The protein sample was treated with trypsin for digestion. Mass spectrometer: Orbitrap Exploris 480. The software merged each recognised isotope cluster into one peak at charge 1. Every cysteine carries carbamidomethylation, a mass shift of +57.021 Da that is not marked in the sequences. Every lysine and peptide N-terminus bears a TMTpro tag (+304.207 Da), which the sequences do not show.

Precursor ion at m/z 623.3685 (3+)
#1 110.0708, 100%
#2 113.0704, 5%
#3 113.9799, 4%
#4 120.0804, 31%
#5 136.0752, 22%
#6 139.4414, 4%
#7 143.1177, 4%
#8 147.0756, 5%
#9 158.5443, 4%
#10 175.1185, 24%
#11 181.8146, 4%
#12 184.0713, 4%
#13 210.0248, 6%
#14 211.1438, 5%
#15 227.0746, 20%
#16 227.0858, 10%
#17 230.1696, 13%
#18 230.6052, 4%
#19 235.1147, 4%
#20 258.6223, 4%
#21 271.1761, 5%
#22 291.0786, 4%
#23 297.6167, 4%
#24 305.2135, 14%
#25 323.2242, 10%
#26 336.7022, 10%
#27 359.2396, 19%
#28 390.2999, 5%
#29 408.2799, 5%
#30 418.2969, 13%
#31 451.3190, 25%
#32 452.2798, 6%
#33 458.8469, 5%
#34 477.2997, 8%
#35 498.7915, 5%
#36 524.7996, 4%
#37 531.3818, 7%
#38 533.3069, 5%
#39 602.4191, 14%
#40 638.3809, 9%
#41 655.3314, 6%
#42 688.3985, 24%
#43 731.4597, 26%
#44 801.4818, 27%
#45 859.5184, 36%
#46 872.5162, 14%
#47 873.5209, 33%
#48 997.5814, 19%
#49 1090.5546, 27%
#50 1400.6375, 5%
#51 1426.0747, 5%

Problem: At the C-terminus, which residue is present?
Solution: R, arginine.

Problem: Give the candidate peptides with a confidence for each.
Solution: LLAEQHAITIDALR
Estimated confidence: firm

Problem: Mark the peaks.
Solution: 110.07 -> H immonium, 175.12 -> y1, 271.18 -> y2-NH3, 305.21 -> tag ion, 359.24 -> y3, 390.30 -> a1, 418.30 -> b1, 498.79 -> b6++, 531.38 -> b2, 602.42 -> b3, 688.40 -> y6, 731.46 -> b4, 801.48 -> y7, 859.52 -> b5, 872.52 -> y8

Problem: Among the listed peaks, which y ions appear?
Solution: y1, y3, y6, y7 and y8.

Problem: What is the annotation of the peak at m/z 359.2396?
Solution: The ion observed at m/z 359.2396 is y3. It represents the last 3 residues (ALR), charge 1+.

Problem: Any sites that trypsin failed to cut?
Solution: No.

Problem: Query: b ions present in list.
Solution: b1, b2, b3, b4, b5 and b6.